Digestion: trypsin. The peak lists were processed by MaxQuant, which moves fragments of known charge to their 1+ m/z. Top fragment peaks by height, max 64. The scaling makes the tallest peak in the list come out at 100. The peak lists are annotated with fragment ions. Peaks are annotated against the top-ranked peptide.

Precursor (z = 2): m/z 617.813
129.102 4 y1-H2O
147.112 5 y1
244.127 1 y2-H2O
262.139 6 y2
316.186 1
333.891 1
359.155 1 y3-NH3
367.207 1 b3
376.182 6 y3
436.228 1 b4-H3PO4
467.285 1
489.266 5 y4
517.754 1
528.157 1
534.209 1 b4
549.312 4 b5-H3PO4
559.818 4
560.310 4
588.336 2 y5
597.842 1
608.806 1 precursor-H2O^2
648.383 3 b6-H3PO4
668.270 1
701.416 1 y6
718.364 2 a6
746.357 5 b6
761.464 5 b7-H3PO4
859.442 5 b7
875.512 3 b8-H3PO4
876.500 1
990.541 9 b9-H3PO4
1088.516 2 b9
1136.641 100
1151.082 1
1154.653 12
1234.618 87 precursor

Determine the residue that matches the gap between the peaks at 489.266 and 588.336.
Delta = 99.070; match: valine (V) (residue mass 99.068).

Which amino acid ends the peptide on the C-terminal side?
The residue is lysine (K).

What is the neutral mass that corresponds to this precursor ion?
The m/z less the proton mass (1.00728), all multiplied by 2, is 1233.611 Da.

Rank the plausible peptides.
(-17.03)-QRVS(+79.97)LVLNDK
Certainty: 99%

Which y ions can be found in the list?
y1, y2, y3, y4, y5 and y6.

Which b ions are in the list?
b3, b4, b6, b7 and b9.

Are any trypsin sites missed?
n = 1; after R2.

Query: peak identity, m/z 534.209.
Identity of m/z 534.209: b4 - the first 4 residues (QRVS), charge 1+.